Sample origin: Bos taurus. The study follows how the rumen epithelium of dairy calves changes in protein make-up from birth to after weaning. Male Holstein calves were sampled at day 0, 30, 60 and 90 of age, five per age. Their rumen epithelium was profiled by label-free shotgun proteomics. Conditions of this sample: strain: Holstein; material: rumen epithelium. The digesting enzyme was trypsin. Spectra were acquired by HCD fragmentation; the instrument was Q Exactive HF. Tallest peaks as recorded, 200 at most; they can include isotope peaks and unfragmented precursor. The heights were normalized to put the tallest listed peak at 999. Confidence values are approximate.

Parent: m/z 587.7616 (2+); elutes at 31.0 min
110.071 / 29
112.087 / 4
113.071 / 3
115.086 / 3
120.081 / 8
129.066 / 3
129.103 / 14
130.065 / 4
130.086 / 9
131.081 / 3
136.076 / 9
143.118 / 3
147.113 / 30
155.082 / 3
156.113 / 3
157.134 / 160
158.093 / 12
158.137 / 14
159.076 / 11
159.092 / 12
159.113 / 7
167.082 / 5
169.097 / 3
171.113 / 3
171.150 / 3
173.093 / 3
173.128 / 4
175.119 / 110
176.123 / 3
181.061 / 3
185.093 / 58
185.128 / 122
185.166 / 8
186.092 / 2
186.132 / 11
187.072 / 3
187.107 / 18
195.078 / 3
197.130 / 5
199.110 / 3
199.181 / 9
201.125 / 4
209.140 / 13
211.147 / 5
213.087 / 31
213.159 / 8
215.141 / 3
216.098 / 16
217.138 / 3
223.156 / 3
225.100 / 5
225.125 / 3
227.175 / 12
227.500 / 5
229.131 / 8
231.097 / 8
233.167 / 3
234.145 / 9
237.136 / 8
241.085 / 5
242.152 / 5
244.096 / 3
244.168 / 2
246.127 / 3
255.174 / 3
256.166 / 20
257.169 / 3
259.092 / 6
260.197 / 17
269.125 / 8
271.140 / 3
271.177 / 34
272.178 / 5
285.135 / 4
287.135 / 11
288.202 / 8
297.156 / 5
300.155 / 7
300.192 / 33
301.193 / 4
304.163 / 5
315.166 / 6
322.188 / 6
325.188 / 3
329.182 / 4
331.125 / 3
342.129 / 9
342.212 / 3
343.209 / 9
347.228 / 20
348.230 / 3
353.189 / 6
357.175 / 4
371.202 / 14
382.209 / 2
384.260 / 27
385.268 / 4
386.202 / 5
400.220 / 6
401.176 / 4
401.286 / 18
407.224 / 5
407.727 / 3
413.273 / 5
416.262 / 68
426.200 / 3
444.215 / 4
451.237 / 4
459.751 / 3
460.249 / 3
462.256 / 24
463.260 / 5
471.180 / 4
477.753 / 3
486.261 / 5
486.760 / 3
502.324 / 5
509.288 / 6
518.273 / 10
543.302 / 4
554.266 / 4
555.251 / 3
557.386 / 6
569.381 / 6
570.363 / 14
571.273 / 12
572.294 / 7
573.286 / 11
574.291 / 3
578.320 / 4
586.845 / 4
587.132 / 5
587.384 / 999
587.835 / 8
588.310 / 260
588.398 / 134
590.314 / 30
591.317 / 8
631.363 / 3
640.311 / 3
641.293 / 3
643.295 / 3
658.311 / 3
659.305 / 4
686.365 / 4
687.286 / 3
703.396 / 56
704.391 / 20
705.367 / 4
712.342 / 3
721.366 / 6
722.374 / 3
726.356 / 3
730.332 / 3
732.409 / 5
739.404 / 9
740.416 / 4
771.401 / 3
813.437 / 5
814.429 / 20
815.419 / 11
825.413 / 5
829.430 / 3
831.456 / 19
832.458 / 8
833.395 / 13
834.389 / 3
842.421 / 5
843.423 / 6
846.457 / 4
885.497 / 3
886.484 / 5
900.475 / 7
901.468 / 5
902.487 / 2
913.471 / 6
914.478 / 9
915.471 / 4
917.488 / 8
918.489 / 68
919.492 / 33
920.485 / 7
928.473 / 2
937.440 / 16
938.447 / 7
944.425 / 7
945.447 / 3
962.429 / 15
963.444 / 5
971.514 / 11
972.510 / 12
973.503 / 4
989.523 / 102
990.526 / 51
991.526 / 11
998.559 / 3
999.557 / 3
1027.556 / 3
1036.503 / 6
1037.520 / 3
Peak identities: 147.113 [y1]; 234.145 [y2]; 371.202 [y3]; 518.273 [y4]; 833.395 [y6]; 962.429 [y7]; 213.087 [b2]; 342.129 [b3]; 129.103 [y1-H2O]; 130.086 [y1-NH3]; 353.189 [y3-H2O]; 944.425 [y7-H2O]; 195.078 [b2-H2O]; 185.093 [a2]; 110.071 [imm. H]; 120.081 [imm. F]; 159.092 [imm. W]
First choice: (+26)-DAEEWFHSK
Estimated probability: 0.50
Next best: none of these (0.50)
Observed mass: 1173.509 Da